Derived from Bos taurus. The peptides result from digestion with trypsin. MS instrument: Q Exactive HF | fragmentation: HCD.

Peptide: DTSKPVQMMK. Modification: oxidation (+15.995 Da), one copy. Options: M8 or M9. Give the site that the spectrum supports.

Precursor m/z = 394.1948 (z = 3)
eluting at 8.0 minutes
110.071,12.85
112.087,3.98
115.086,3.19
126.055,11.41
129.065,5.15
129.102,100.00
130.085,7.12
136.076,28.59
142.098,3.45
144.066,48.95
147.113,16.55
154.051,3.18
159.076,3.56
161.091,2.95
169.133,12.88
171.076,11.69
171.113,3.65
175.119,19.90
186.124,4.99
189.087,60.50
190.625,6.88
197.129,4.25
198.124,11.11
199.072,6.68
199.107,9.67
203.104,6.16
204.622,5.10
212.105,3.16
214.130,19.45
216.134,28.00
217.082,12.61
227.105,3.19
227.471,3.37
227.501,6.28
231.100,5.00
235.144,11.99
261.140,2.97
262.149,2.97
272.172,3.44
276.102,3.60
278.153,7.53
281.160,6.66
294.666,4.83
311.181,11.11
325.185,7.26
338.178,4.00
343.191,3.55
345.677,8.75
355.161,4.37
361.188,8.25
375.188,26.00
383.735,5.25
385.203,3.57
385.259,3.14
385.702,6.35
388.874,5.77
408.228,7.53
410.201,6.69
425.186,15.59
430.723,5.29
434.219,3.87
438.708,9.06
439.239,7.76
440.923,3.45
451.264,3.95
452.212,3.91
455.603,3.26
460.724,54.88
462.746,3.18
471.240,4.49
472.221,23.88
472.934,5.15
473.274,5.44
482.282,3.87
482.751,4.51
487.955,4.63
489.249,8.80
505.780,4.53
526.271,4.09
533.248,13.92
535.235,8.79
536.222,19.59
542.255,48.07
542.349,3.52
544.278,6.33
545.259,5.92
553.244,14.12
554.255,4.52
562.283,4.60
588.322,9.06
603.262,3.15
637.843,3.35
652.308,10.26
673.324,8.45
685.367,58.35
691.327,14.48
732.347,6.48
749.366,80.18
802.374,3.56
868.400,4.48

The modified site is M8, giving DTSKPVQM(ox)MK. The site that agrees with y2 at 278.153 and b8++ at 452.212 is M8 and not M9.

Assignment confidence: fairly confident, 95%
Peak identities: 147.113 (y1) | 278.153 (y2) | 425.186 (y3) | 553.244 (y4) | 652.308 (y5) | 749.366 (y6) | 375.188 (y6++) | 439.239 (y7++) | 482.751 (y8++) | 217.082 (b2) | 452.212 (b8++) | 129.102 (y1-H2O) | 130.085 (y1-NH3) | 361.188 (y3-CH4SO) | 489.249 (y4-CH4SO) | 535.235 (y4-H2O) | 536.222 (y4-NH3) | 685.367 (y6-CH4SO) | 732.347 (y6-NH3) | 343.191 (y6-CH4SO++) | 430.723 (y7-NH3++) | 199.072 (b2-H2O) | 189.087 (a2) | 325.185 (internal-PVQ) | 472.221 (internal-PVQM(ox)) | 603.262 (internal-PVQM(ox)M)